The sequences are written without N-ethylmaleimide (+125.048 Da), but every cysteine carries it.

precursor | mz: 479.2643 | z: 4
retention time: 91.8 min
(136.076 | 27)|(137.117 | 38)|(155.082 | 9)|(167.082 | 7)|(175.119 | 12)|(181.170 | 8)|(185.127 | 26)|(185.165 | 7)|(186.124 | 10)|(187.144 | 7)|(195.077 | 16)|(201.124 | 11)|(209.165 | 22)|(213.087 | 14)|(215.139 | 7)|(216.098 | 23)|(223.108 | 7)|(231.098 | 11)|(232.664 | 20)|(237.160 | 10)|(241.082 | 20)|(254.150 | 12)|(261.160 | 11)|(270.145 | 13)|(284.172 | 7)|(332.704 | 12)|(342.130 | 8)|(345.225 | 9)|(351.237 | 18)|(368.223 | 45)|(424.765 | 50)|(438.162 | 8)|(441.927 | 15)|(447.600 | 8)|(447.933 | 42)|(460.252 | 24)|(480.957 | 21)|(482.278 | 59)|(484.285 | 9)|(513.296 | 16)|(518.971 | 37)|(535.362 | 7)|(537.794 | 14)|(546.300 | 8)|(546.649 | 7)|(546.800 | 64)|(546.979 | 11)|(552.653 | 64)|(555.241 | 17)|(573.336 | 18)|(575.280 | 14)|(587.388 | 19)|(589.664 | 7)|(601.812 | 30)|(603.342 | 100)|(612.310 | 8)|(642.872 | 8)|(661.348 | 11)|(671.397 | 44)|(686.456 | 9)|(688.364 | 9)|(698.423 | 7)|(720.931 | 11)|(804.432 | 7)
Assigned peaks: 185.13 is y1+ | 351.24 is y2+ | 232.66 is y3++ | 332.70 is y5++ | 368.22 is y6++ | 424.77 is y7++ | 482.28 is y8++ | 546.80 is y9++ | 603.34 is y10++ | 671.40 is y11++ | 447.93 is y11+++ | 720.93 is y12++ | 480.96 is y12+++ | 518.97 is y13+++ | 552.65 is y14+++ | 537.79 is y9-H2O++ | 241.08 is b2-H2O+ | 342.13 is b3-H2O+ | 555.24 is b5-H2O+ | 804.43 is b7-H2O+ | 231.10 is a2+ | 216.10 is internal-TN
Candidate sequences:
  EETNVK(+8.01)LEDLAAEIR(+10.01)R(+10.01) [0.99]
Modified residues: a heavy SILAC label on K6, a heavy SILAC label on R15 and a heavy SILAC label on R16 | Error: +3.6 ppm | Bond coverage: 13 of 15 | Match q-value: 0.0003 | Protein: histidine--tRNA ligase (HisRS, Q8IQX8) | Protein positions: 543-558 | Organism: Drosophila melanogaster | Order not fixed by the main ion series: A12-E13

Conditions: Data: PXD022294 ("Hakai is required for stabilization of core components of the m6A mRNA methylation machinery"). The origin of the sample is Drosophila melanogaster. Sample details: strain: S2R+; material: cells; silac mix: Hakai knockdown (heavy) vs lacZ control knockdown (light), forward. Proteolysis: trypsin. Spectra from Q Exactive Plus, fragmentation method HCD.